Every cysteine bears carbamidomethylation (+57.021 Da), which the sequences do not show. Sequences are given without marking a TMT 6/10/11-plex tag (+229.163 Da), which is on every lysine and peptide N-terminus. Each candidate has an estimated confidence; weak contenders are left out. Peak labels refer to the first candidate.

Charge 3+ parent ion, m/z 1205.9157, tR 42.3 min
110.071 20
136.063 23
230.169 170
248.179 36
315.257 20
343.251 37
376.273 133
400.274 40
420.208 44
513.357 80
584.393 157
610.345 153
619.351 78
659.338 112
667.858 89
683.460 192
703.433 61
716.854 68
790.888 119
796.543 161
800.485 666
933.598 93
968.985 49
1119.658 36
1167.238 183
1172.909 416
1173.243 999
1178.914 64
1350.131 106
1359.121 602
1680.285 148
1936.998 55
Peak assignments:
mz,ion
376.273,y1
703.433,y4
800.485,y5
659.338,y9++
716.854,y10++
343.251,b1
400.274,b2
513.357,b3
584.393,b4
683.460,b5
796.543,b6
933.598,b7
1119.658,b9
1936.998,b16
610.345,y9-H3PO4++
667.858,y10-H3PO4++
790.888,y12-H3PO4++
315.257,a1
110.071,imm. H
230.169,tag ion
Peptide matches:
1. LGLAVIHGEAQCTELDMDDGRHS[Phospho]PPMVK via the M+1 peak | very high, 98%
PTMs: phosphorylation on S23
Calculated monoisotopic mass: 3613.7498 Da
Matched intensity: 47%
Bond coverage: 14 of 27
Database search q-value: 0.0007
Source protein: Phosphoribosyl pyrophosphate synthase-associated protein 1 (PRPSAP1, Q14558)
Species: Homo sapiens
Neutral mass: 3614.725 Da (M+1 peak)
Residues whose order the peaks leave open: G8-E9, A10-D16, M17-D18, G20-S23, P25-V27

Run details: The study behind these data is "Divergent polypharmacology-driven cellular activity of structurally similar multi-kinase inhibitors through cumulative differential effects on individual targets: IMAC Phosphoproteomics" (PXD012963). Sample source (organism): Homo sapiens. The sample: strain: NCI-H1155; material: cells; health: lung cancer cell line; dose: 1 µM; time: 3 h; extract: IMAC phosphopeptide enrichment; tmt channels: DMSO vehicle, foretinib, cabozantinib (duplicates each). Proteolysis was carried out with trypsin. The instrument in this experiment was Q Exactive.